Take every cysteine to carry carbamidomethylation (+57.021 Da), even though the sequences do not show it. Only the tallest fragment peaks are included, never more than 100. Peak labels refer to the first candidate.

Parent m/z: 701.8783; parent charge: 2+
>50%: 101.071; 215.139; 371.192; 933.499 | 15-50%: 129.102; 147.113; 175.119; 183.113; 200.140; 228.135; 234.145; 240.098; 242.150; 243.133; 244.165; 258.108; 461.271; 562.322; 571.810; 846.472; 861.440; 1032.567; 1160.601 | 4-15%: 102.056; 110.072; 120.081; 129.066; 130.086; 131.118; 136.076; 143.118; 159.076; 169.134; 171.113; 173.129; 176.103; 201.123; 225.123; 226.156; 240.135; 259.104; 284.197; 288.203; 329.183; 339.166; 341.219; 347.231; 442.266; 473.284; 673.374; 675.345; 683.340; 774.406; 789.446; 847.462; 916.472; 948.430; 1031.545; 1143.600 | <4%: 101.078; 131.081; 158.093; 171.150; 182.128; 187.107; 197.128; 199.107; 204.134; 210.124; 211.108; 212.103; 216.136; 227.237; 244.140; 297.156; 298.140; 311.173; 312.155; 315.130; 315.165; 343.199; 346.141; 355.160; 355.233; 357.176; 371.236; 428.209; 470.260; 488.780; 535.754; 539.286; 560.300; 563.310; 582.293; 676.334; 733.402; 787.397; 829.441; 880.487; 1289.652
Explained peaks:
  933.499 y9
  371.192 b3
  101.071 Imm-Q
  215.139 a2
  243.133 b2
  1032.567 y10
  129.102 y1-H2O
  571.810 y11-H2O²⁺
  846.472 y8
  234.145 y2
  200.140 int(QV-CO)
  562.322 y5
  147.113 y1
  258.108 int(EQ)
  240.098 int(EQ-H2O)
  461.271 y4
  228.135 int(QV)
  183.113 int(LS-H2O)
  1143.600 y11-NH3
  259.104 int(SGN)
  347.231 y3
  102.056 Imm-E
  201.123 int(LS)
  916.472 y9-NH3
  225.123 b2-H2O
  789.446 y7
  329.183 int(NLT)
  339.166 int(EQV-H2O)
  442.266 a4
  130.086 y1-NH3
  173.129 int(LS-CO)
  357.176 int(EQV)
  187.107 int(VS)
  315.165 int(QVS)
  297.156 int(QVS-H2O)
  829.441 y8-NH3
  311.173 int(NLT-H2O)
  470.260 b4
  216.136 y2-H2O
  343.199 a3
  539.286 b5-H2O
Peptide call: IEQVSGNLTNLSK (prob. 99%)
Modifications: none | Elemental formula: C59H103N17O22 | Theoretical neutral mass: 1401.7464 Da | Mass error: -3.1 ppm | Matched intensity: 63% | Protein match: Methyl accepting chemotaxis protein (mcp, Q1D8X3) | Protein's organism: Myxococcus xanthus | Observed mass: 1401.742 Da

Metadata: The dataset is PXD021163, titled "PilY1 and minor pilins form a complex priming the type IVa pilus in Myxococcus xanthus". Origin (species): Myxococcus xanthus DK 1622. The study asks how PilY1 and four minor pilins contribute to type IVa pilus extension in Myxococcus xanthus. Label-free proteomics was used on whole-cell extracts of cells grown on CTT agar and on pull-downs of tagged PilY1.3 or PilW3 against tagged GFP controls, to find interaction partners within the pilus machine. Experimental condition: strain: DK1622 derivative. Digestion: trypsin. MS/MS acquired on Q Exactive.